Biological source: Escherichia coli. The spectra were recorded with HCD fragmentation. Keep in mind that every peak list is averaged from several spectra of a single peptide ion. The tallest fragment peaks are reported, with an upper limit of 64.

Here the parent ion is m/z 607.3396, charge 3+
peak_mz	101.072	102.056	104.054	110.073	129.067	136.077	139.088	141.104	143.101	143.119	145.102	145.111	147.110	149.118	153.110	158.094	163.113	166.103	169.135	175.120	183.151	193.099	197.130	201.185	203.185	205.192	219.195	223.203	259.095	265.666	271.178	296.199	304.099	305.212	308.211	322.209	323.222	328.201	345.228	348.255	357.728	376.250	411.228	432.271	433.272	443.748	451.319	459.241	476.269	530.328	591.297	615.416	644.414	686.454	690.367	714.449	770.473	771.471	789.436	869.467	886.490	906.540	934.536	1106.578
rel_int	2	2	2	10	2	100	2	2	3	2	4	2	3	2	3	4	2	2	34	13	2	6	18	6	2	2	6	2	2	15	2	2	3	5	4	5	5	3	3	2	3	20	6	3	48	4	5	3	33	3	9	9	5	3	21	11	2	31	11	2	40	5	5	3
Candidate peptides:
* (+304.21)-AGPLAGYPVVDMGIR 0.99
Modifications: an iTRAQ 8-plex tag on the N-terminus; Theoretical neutral mass: 1818.9969 Da; Explained intensity: 79%; Protein match: Elongation factor G (fusA, P0A6M8); Protein positions: 563-577; Residues whose order the peaks leave open: L4-A5, G13-I14
Annotated peaks:
101.072 → AG-CO internal
104.054 → immonium M
129.067 → AG internal
136.077 → immonium Y
158.094 → y1-NH3
169.135 → PV-CO internal
175.120 → y1
197.130 → PV internal
271.178 → y2-NH3
296.199 → PVV internal
304.099 → DMG internal
305.212 → cleaved tag
328.201 → y3-NH3
345.228 → y3
348.255 → a1
376.250 → b1
411.228 → PVVD internal
433.272 → b2
443.748 → y8++
459.241 → y4-NH3
476.269 → y4
530.328 → b3
591.297 → y5
686.454 → a5
690.367 → y6
714.449 → b5
771.471 → b6
789.436 → y7
869.467 → y8-NH3
886.490 → y8
906.540 → a7
934.536 → b7
1106.578 → y10